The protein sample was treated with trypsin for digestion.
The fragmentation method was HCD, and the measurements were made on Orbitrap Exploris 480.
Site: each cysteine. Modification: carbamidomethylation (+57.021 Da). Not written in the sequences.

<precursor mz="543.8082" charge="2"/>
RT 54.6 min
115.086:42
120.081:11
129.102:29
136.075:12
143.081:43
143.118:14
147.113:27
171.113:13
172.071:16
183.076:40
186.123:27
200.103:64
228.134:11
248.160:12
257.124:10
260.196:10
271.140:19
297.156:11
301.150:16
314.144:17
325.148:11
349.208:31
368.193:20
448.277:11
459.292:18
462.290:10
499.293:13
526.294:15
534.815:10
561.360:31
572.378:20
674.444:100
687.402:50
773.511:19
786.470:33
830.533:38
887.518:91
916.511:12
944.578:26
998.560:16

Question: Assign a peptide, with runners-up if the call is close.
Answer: AQTVDLAQIK
Estimated confidence: very high, 99%

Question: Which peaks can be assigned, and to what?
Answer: 129.102: y(1)-H2O, 147.113: y(1), 183.076: b(2)-NH3, 200.103: b(2), 260.196: y(2), 301.150: b(3), 459.292: y(4), 572.378: y(5), 687.402: y(6), 786.470: y(7), 887.518: y(8)